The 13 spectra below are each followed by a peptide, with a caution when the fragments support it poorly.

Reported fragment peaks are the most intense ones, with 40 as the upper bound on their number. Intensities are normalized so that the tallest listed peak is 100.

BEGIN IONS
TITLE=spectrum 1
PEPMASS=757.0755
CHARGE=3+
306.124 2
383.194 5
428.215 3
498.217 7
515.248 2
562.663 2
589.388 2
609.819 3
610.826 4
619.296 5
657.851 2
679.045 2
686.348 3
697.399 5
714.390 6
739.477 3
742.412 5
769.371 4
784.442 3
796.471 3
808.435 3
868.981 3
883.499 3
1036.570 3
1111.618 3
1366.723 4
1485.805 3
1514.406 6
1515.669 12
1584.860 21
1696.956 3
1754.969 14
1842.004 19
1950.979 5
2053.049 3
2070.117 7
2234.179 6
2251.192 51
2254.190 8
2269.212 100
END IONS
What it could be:
1. QADLSGITGTK[hydroxyisobutyryl]DLSVSQVVHK | weak
Neutral mass: 2268.205 Da
Assignments:
* 697.40 = y6
* 796.47 = y7 +V
* 883.50 = y8 +S
* 1111.62 = y10 +DL
* 742.41 = y13++ +GTK[hydroxyisobutyryl]
* 1584.86 = y14 +T
* 1754.97 = y16 +GI
* 1842.00 = y17 +S
* 2070.12 = y19 +DL
* 714.39 = y20+++ +A
* 428.22 = b4
* 515.25 = b5 +S
* 868.98 = y16-H2O++
* 498.22 = b5-NH3
* 769.37 = b8-NH3
* 2269.21 = prec

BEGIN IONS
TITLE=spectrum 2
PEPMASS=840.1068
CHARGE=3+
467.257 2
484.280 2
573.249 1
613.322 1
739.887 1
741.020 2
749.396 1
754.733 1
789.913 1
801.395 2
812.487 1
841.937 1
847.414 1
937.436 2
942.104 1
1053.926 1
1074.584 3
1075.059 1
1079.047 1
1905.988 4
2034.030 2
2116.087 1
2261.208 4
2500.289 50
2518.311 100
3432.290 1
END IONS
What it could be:
1. QEILENK[hydroxyisobutyryl]DVVVQHVHFDGLGR | very weak
Neutral mass: 2517.299 Da
Assignments:
* 801.40 = y7
* 1905.99 = y16
* 1074.58 = y18++ +LE
* 2261.21 = y19 +I
* 484.28 = b4
* 613.32 = b5 +E
* 467.26 = b4-NH3
* 1079.05 = b18-NH3++
* 2518.31 = prec

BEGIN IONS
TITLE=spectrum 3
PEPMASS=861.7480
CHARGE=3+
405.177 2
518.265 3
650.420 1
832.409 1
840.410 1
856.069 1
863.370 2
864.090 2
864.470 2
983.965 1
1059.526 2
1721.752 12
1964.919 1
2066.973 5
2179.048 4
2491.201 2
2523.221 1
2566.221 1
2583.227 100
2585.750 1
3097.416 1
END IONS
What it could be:
1. M[Oxidation]GK[Lactyl]ITSEELHYFVQNHFTSAR | weak
Neutral mass: 2582.222 Da
Assignments:
* 832.41 = y7
* 1059.53 = y9 +VQ
* 1964.92 = y16
* 2179.05 = y18 +IT
* 405.18 = b3 +M[Oxidation]GK[Lactyl]
* 518.27 = b4 +I
* 840.41 = prec-CH4SO+++
* 856.07 = prec-NH3+++
* 2583.23 = prec

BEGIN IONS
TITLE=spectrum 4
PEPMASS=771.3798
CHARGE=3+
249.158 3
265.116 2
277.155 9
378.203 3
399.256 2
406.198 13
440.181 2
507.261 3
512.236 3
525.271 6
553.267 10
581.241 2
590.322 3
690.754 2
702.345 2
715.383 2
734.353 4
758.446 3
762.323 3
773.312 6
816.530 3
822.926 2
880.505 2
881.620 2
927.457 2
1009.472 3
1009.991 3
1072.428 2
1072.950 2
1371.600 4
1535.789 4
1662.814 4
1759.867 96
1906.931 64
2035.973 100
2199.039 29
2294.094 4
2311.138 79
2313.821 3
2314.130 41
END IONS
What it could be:
1. IYEFPETDDEEENKLVK[hydroxyisobutyryl]K | very weak
2. IYEFPETDDEEENK[hydroxyisobutyryl]LVKK | very weak
Positional isomers that this scan does not fully resolve.
Neutral mass: 2311.118 Da
Assignments (best match):
* 1662.81 = y13
* 1759.87 = y14 +P
* 1906.93 = y15 +F
* 2035.97 = y16 +E
* 2199.04 = y17 +Y
* 277.16 = b2 +IY
* 406.20 = b3 +E
* 553.27 = b4 +F
* 249.16 = a2
* 378.20 = a3
* 525.27 = a4
* 440.18 = int. YEF

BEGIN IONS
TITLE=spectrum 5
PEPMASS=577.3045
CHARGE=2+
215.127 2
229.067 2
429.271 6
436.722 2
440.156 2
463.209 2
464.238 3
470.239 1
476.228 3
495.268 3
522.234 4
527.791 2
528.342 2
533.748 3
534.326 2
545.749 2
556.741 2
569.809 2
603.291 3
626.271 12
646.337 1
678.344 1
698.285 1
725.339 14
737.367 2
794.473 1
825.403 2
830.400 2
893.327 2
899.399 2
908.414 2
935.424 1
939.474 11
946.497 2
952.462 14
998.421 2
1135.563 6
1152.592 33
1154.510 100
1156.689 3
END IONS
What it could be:
1. TIK[hydroxyisobutyryl]VYC[Carbamidomethyl]QR | strong
Monoisotopic mass: 1152.5961 Da | Share of listed intensity explained: 19% | Backbone bonds with an ion: 4 of 7 | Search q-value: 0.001 | Neutral mass: 1152.594 Da
Assignments:
* 463.21 = y3 +C[Carbamidomethyl]QR
* 626.27 = y4 +Y
* 725.34 = y5 +V
* 939.47 = y6 +K[hydroxyisobutyryl]
* 470.24 = y6++
* 429.27 = b3 +TIK[hydroxyisobutyryl]
* 528.34 = b4 +V

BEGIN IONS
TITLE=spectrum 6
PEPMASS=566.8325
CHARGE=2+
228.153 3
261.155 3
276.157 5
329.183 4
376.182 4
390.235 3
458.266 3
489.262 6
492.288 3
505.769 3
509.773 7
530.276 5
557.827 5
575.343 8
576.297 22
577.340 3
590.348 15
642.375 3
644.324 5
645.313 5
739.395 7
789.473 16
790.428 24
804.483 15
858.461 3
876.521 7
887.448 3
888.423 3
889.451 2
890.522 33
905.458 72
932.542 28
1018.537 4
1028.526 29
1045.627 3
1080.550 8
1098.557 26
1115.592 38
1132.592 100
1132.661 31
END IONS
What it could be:
1. SLQK[hydroxyisobutyryl]VTTAAK | weak
Neutral mass: 1131.650 Da
Assignments:
* 390.24 = y4
* 590.35 = y6 +VT
* 804.48 = y7 +K[hydroxyisobutyryl]
* 932.54 = y8 +Q
* 1045.63 = y9 +L
* 329.18 = b3 +SLQ
* 642.38 = b5 +K[hydroxyisobutyryl]V
* 458.27 = b8++ +TTA
* 557.83 = prec-H2O++
* 1132.66 = prec

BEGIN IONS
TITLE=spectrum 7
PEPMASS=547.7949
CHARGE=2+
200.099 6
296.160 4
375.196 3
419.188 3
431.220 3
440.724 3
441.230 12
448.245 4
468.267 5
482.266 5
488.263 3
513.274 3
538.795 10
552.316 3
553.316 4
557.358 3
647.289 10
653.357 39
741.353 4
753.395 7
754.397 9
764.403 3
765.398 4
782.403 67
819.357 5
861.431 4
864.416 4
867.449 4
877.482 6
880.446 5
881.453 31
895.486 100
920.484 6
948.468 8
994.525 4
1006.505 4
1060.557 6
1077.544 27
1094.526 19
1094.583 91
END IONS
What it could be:
1. AQLETYK[hydroxyisobutyryl]R | strong
Monoisotopic mass: 1093.5768 Da | Share of listed intensity explained: 63% | Backbone bonds with an ion: 5 of 7 | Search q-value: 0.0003 | Neutral mass: 1093.575 Da
Assignments:
* 552.32 = y3 +YK[hydroxyisobutyryl]R
* 653.36 = y4 +T
* 782.40 = y5 +E
* 895.49 = y6 +L
* 448.25 = y6++
* 920.48 = b7
* 764.40 = y5-H2O
* 877.48 = y6-H2O
* 1006.51 = y7-NH3
* 296.16 = b3-NH3
* 538.80 = prec-H2O++
* 1094.58 = prec

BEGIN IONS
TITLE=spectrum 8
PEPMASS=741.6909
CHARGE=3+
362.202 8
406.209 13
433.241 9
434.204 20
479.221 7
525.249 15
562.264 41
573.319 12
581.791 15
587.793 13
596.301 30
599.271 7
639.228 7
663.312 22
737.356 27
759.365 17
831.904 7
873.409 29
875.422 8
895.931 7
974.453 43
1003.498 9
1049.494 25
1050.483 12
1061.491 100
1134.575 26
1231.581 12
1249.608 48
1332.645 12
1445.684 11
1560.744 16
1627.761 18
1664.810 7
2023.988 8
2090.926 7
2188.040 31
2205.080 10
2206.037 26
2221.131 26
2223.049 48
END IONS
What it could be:
1. AQAYQTGK[hydroxyisobutyryl]DISTNYYASQK | strong
Monoisotopic mass: 2222.0491 Da | Share of listed intensity explained: 70% | Backbone bonds with an ion: 12 of 18 | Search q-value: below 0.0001 | Neutral mass: 2222.051 Da
Assignments:
* 362.20 = y3 +SQK
* 433.24 = y4 +A
* 596.30 = y5 +Y
* 759.37 = y6 +Y
* 873.41 = y7 +N
* 974.45 = y8 +T
* 1061.49 = y9 +S
* 587.79 = y10++ +I
* 1560.74 = y13 +GK[hydroxyisobutyryl]D
* 2023.99 = y17
* 434.20 = b4
* 562.26 = b5 +Q
* 663.31 = b6 +T
* 1049.49 = b9 +GK[hydroxyisobutyryl]D
* 525.25 = b9++
* 581.79 = b10++ +I
* 1249.61 = b11 +S
* 1627.76 = b14 +TNY
* 479.22 = y8-NH3++
* 1231.58 = b11-H2O
* 1332.65 = b12-H2O
* 406.21 = a4
* 2223.05 = prec

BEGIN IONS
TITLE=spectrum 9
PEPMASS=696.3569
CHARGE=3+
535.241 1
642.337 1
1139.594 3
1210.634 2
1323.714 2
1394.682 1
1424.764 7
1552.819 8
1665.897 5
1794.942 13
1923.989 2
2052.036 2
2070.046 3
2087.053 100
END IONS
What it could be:
1. YEELQTLAGK[hydroxyisobutyryl]HGDDLRR | weak
Neutral mass: 2086.049 Da
Assignments:
* 1139.59 = y9
* 1210.63 = y10 +A
* 1323.71 = y11 +L
* 1424.76 = y12 +T
* 1552.82 = y13 +Q
* 1665.90 = y14 +L
* 1794.94 = y15 +E
* 1923.99 = y16 +E
* 535.24 = b4
* 2087.05 = prec

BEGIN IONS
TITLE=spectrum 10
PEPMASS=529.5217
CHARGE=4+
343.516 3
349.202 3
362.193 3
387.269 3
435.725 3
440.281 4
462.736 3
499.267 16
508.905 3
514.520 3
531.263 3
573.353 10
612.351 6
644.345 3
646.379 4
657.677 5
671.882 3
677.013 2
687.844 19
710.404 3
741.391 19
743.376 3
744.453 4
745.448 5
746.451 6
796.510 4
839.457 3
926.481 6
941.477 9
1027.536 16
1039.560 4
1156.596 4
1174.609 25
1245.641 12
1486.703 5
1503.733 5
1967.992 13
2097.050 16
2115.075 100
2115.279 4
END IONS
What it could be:
1. FK[hydroxyisobutyryl]HLEEAFTSEHWLVR | strong
Monoisotopic mass: 2114.0585 Da | Share of listed intensity explained: 77% | Backbone bonds with an ion: 12 of 15 | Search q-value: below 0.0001 | Neutral mass: 2114.058 Da
Assignments:
* 387.27 = y3 +LVR
* 573.35 = y4 +W
* 710.40 = y5 +H
* 839.46 = y6 +E
* 926.48 = y7 +S
* 1027.54 = y8 +T
* 1174.61 = y9 +F
* 1245.64 = y10 +A
* 687.84 = y11++ +E
* 1503.73 = y12 +E
* 1967.99 = y15 +K[hydroxyisobutyryl]HL
* 499.27 = b3 +FK[hydroxyisobutyryl]H
* 612.35 = b4 +L
* 741.39 = b5 +E
* 435.73 = b6++ +E
* 941.48 = b7 +A
* 1156.60 = y9-H2O
* 1486.70 = y12-NH3
* 362.19 = b5-H2O++
* 2115.08 = prec

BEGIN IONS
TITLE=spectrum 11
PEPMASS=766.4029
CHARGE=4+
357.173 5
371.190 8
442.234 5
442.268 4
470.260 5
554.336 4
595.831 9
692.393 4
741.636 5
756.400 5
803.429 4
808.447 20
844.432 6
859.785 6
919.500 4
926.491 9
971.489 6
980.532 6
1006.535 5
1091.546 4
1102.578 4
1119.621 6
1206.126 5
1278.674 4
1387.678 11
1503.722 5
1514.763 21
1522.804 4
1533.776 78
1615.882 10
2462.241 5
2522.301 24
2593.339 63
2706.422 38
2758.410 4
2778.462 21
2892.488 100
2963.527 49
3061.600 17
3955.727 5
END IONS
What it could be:
1. VADALANAAGHLDDLPGALSALSDLHAHK[hydroxyisobutyryl]L | weak
Neutral mass: 3061.582 Da
Assignments:
* 919.50 = y7
* 1006.54 = y8 +S
* 1119.62 = y9 +L
* 595.83 = y10++ +A
* 1615.88 = y15
* 808.45 = y15++
* 803.43 = y23+++
* 2522.30 = y24 +N
* 2593.34 = y25 +A
* 2706.42 = y26 +L
* 926.49 = y27+++ +A
* 2892.49 = y28 +D
* 2963.53 = y29 +A
* 741.64 = y29++++
* 470.26 = b5
* 442.27 = a5
* 371.19 = int. ADAL

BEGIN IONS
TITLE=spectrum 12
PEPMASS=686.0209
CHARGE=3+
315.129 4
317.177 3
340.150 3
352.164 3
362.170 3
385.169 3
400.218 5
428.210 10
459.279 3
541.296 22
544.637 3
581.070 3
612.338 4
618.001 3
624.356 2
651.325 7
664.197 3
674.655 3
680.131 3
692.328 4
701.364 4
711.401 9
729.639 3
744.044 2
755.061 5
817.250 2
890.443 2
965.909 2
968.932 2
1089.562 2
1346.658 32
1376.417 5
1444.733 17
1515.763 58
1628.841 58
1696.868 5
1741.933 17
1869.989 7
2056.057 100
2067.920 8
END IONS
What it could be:
1. ADQLIAVDHYAK[hydroxyisobutyryl]GDIANR | weak
Neutral mass: 2055.041 Da
Assignments:
* 1444.73 = y12
* 1515.76 = y13 +A
* 1628.84 = y14 +I
* 1741.93 = y15 +L
* 1869.99 = y16 +Q
* 315.13 = b3 +ADQ
* 428.21 = b4 +L
* 541.30 = b5 +I
* 612.34 = b6 +A
* 711.40 = b7 +V
* 1696.87 = b15
* 400.22 = a4
* 2056.06 = prec
* 352.16 = int. VDH

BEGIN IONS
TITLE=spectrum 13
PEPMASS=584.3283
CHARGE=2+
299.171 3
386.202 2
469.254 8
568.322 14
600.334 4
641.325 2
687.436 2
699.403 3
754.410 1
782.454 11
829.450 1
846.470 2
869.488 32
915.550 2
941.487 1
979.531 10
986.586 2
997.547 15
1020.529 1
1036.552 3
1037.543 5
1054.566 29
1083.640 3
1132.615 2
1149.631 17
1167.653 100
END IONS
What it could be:
1. IGQSK[hydroxyisobutyryl]VFFR | strong
Monoisotopic mass: 1166.6448 Da | Share of listed intensity explained: 88% | Backbone bonds with an ion: 7 of 8 | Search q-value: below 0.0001 | Neutral mass: 1166.642 Da
Assignments:
* 469.25 = y3 +FFR
* 568.32 = y4 +V
* 782.45 = y5 +K[hydroxyisobutyryl]
* 869.49 = y6 +S
* 997.55 = y7 +Q
* 1054.57 = y8 +G
* 299.17 = b3 +IGQ
* 386.20 = b4 +S
* 600.33 = b5 +K[hydroxyisobutyryl]
* 699.40 = b6 +V
* 846.47 = b7 +F
* 979.53 = y7-H2O
* 1036.55 = y8-H2O
* 1037.54 = y8-NH3
* 829.45 = b7-NH3
* 1167.65 = prec

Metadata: The sample derives from Mus musculus. Enzyme: trypsin. Note that the instrument was timsTOF Pro. Where isotope peaks gave a fragment's charge, it was converted to its singly charged m/z.